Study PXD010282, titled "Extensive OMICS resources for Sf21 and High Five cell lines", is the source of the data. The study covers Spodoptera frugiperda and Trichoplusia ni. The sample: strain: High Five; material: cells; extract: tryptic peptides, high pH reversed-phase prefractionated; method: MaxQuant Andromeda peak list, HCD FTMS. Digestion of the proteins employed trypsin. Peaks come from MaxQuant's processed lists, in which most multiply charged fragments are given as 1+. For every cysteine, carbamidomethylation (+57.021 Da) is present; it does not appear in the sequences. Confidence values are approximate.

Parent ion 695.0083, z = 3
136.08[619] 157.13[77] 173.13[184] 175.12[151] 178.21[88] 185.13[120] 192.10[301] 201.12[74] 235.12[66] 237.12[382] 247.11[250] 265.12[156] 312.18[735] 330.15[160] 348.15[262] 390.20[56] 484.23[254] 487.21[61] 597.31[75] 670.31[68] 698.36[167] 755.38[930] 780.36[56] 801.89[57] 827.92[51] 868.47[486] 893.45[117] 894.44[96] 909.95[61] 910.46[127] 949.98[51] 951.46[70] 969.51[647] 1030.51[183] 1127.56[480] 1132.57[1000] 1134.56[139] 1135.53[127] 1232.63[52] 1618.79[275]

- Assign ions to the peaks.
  [(175.12, "y1"), (312.18, "y2"), (484.23, "y4"), (597.31, "y5"), (698.36, "y6"), (755.38, "y7"), (868.47, "y8"), (969.51, "y9"), (1132.57, "y10"), (1618.79, "y15"), (909.95, "y17++"), (265.12, "b2"), (247.11, "b2-H2O"), (348.15, "b3-H2O"), (237.12, "a2"), (173.13, "internal TV-CO"), (201.12, "internal TV"), (136.08, "immonium Y")]

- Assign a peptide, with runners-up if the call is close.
  - YTTVGESNVYTLGTIGN[+0.9840]HR, very high, 99%

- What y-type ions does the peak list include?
  y1, y2, y4, y5, y6, y7, y8, y9, y10, y15 and y17.